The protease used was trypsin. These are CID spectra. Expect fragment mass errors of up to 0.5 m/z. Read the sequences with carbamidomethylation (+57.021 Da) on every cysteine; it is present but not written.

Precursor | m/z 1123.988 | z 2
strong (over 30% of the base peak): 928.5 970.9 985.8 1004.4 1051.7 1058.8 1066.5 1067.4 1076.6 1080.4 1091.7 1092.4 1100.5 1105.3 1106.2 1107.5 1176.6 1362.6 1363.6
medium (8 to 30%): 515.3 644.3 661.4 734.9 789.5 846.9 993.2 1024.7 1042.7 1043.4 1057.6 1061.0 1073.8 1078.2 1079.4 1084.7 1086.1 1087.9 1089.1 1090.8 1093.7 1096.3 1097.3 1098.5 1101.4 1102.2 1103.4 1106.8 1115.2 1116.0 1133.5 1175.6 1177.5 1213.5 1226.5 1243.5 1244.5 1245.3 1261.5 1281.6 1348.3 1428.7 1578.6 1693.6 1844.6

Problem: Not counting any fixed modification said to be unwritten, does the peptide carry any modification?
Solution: The answer is no.

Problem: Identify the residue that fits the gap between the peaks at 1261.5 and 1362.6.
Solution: Gap: 101.1 | Match: threonine (T) | Residue mass: 101.0

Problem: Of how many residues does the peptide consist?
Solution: The peptide has 18 residues.

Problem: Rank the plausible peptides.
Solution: DFEYNSETQESQKQEQEK
Conf.: secure

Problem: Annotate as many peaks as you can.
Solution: y4-H2O = 515.3 | y5-NH3 = 644.3 | y5 = 661.4 | y6 = 789.5 | y14++ = 846.9 | y15++ = 928.5 | y16++ = 993.2 | y8 = 1004.4 | y17++ = 1066.5 | b9-H2O = 1096.3 | b9-NH3 = 1097.3 | b9-NH3 M+1 = 1098.5 | p-H2O++ = 1115.2 | y9 = 1133.5 | b10-NH3 = 1226.5 | b10 = 1243.5 | b10 M+1 = 1244.5 | y10 = 1261.5 | y11 = 1362.6 | y11 M+1 = 1363.6 | y13 = 1578.6

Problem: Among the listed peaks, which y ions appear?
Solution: y5, y6, y8, y9, y10, y11, y13, y14, y15, y16 and y17.

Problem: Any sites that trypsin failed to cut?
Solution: Yes, 1: after K13.

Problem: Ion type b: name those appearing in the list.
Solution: b10.